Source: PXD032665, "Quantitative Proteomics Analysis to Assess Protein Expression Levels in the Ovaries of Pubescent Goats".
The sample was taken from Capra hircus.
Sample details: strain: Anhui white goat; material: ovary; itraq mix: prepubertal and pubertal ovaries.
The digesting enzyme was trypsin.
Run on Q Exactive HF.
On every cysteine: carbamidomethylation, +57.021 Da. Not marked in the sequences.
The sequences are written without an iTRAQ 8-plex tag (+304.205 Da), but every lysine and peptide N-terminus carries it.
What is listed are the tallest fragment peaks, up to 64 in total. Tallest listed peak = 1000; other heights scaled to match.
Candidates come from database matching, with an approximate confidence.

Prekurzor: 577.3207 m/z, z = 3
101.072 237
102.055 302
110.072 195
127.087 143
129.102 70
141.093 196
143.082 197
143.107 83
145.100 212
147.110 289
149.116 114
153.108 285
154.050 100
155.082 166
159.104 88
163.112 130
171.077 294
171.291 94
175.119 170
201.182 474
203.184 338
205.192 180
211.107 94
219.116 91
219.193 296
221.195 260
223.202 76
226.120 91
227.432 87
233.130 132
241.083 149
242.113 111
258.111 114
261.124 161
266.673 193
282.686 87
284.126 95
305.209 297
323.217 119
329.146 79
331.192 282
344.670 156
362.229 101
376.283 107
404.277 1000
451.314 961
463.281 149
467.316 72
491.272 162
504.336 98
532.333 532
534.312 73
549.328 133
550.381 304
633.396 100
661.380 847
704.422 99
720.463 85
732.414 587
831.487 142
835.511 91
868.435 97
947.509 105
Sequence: VQEAVDSM[Oxidation]VK (prob. 99%)
Mods: oxidation on M8
Chemical formula: C60[13C]14H128N18[15N]2O24S
Bond coverage: 7 of 9
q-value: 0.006
Observed mass: 1728.940 Da
Peak annotations: 101.07 imm Q, 102.06 imm E, 305.21 tag ion, 376.28 a1, 404.28 b1, 451.31 y1, 504.34 a2, 532.33 b2, 550.38 y2, 661.38 b3, 704.42 a4, 732.41 b4, 831.49 b5